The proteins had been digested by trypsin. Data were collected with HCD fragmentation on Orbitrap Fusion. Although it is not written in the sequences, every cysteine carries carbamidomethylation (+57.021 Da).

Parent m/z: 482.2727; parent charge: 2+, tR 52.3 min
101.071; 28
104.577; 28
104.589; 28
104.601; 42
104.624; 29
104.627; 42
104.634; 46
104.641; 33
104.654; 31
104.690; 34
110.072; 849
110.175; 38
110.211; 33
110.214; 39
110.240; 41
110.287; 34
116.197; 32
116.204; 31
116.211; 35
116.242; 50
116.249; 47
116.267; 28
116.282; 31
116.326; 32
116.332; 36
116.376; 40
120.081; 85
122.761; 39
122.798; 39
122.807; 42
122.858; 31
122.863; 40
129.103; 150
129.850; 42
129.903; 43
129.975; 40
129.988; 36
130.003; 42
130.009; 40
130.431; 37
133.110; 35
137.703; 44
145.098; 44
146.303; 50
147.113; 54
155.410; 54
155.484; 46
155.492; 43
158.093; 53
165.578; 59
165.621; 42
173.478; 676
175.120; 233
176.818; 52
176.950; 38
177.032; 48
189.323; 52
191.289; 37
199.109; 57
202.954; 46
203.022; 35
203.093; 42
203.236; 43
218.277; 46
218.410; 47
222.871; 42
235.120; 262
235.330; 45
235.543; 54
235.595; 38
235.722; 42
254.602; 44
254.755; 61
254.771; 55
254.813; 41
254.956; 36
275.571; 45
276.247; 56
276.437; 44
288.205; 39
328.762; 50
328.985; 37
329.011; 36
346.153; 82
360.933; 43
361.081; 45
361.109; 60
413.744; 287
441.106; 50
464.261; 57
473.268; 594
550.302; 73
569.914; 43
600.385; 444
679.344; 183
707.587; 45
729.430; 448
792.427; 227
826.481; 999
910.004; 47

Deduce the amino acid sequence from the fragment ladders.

The precursor, m/z 482.2727 with charge state 2+, has neutral mass 962.531 Da.

y series, C-terminal end first, starting from the mass of water plus a proton (19.018):
y1 175.120: +156.102 = R
y2 288.205: +113.085 = L/I
y? 600.385: +312.180 = a gap that this step does not resolve
y? 729.430: +129.045 = E
y? 826.481: +97.051 = P
The last y ion falls 137.06 short of MH+, which corresponds to H

Putting the steps together: HPE[312.180 Da]LR. This is not a full sequence. Leu and Ile weigh the same, so both are written L.

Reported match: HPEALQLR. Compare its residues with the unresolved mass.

312.180 = ALQ (calculated 312.180)
Total: 962.530 Da calculated, 962.531 Da from the precursor.

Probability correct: 0.98
Labelled peaks: y1 = 175.120; y2 = 288.205; y5 = 600.385; y6 = 729.430; y7 = 826.481; y7++ = 413.744; b2 = 235.120; y1-NH3 = 158.093; b3-H2O = 346.153; prec-H2O++ = 473.268; imm Q = 101.071; imm H = 110.072